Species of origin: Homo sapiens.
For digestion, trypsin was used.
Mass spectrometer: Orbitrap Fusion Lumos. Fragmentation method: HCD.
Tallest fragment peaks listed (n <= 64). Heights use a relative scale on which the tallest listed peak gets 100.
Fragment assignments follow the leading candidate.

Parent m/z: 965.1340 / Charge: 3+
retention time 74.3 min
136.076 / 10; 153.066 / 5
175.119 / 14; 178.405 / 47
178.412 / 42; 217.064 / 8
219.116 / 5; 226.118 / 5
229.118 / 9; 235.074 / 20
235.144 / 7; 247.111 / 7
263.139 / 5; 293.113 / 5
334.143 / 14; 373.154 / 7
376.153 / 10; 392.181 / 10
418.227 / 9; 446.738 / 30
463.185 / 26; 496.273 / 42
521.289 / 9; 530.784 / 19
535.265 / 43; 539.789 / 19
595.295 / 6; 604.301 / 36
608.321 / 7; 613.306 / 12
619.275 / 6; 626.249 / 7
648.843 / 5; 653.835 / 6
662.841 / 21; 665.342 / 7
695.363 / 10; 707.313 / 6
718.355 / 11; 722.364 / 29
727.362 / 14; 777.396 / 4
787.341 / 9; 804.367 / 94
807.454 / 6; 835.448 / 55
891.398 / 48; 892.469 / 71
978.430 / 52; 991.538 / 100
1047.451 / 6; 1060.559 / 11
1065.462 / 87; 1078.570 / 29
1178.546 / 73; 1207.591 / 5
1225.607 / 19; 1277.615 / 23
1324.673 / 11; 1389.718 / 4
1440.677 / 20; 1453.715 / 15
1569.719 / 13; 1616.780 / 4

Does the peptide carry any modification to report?
Yes; a TMTpro tag on the N-terminus, oxidation on M10 and carbamidomethylation on C23.

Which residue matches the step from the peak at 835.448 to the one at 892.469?
gap=57.021; residue=glycine (G); residue mass=57.021

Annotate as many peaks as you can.
y1 +R at 175.119; y4 +SC(cam)L at 535.265; y6 +GD at 707.313; y7 +P at 804.367; y8 +S at 891.398; y9 +S at 978.430; y10 +S at 1065.462; y11 +L at 1178.546; y12 +V at 1277.615; y13 +Y at 1440.677; y14 +E at 1569.719; b2 +(tmtpro)-SE at 521.289; b3 +S at 608.321; b4 +G at 665.342; b5 +G at 722.364; b6 +L at 835.448; b7 +G at 892.469; b8 +V at 991.538; b9 +S at 1078.570; b10 +M(ox) at 1225.607; b11 +V at 1324.673; b12 +E at 1453.715; b13 +Y at 1616.780; y7-NH3 at 787.341; y10-H2O at 1047.451; b9-H2O at 1060.559; b10-H2O at 1207.591; b12-CH4SO at 1389.718; a6 at 807.454; int. SM(ox)-H2O at 217.064; int. M(ox)V-CO at 219.116; int. VE at 229.118; int. SM(ox) at 235.074; int. YV-CO at 235.144; int. M(ox)V at 247.111; int. YV at 263.139; int. EY at 293.113; int. VSM(ox) at 334.143; int. M(ox)VE at 376.153; int. VEY at 392.181; int. SM(ox)VE at 463.185; Y immonium at 136.076

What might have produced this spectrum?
{"(tmtpro)-SESGGLGVSM(ox)VEYVLSSSPGDSC(cam)LR": "near certain, 99%"}

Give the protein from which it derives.
Pumilio homolog 1 (PUM1, Q14671), residues 212 to 236.

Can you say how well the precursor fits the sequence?
The m/z calculates to 965.1341, so the error is -0.1 ppm.

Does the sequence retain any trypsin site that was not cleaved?
Count: 0.

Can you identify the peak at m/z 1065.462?
m/z 1065.462 represents y10, namely the last 10 residues (SSSPGDSCLR), charge 1+.